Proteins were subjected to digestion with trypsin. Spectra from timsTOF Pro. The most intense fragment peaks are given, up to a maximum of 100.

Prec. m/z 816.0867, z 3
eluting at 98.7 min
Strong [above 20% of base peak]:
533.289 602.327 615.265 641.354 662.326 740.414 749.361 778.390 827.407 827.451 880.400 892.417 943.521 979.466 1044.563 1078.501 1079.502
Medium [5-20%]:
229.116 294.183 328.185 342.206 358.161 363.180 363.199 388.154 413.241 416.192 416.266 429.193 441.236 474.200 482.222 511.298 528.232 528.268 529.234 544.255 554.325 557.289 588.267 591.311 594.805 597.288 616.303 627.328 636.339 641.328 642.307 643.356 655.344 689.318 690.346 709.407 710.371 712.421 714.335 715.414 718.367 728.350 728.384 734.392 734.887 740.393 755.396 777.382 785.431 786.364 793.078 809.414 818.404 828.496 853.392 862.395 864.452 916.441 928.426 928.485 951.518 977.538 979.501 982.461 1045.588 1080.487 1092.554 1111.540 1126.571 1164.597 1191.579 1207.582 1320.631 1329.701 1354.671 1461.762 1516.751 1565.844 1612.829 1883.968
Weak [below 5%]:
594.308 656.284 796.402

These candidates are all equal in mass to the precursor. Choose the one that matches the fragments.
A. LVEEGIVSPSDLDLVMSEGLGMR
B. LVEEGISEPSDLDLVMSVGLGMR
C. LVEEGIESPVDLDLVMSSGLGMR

Choice A, LVEEGIVSPSDLDLVMSEGLGMR. Number of matched b and y ions: 15 for A, 6 for B and 5 for C.

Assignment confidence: 99%
Identified fragments: {"int. DLV": 328.185, "b3": 342.206, "int. VEE": 358.161, "y3": 363.180, "int. PSDLD": 528.232, "b5": 528.268, "y5": 533.289, "b6": 641.354, "y6": 662.326, "a7": 712.421, "b7": 740.414, "y7": 749.361, "b8": 827.451, "y8-H2O": 862.395, "y8": 880.400, "y9": 979.466, "y19-H2O^2": 979.501, "y10": 1092.554, "b11": 1126.571, "y11": 1207.582, "b13": 1354.671}